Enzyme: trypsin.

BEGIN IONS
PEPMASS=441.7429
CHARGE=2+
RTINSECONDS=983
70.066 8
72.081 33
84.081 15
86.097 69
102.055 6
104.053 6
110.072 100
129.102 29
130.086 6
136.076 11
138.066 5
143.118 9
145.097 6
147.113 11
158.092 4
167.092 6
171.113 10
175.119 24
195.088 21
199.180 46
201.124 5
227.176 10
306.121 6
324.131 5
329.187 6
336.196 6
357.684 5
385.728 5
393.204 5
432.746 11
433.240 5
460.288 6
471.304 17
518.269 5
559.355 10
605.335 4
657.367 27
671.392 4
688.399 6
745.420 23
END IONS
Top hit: HGEVTLAR - 0.99
Elemental formula: C37H63N13O12; Matched intensity: 54%; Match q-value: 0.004; Observed mass: 881.471 Da; Order taken from the database: T5-A7
Explained peaks: 110.072 (imm(H)), 86.097 (imm(L/I)), 72.081 (imm(V)), 175.119 (y(1)), 745.420 (y(7)), 195.088 (b(2)), 559.355 (y(5)), 460.288 (y(4)), 688.399 (y(6)), 306.121 (b(3)-H2O), 167.092 (a(2)), 102.055 (imm(E)), 201.124 (internal VT), 324.131 (b(3)), 158.092 (y(1)-NH3)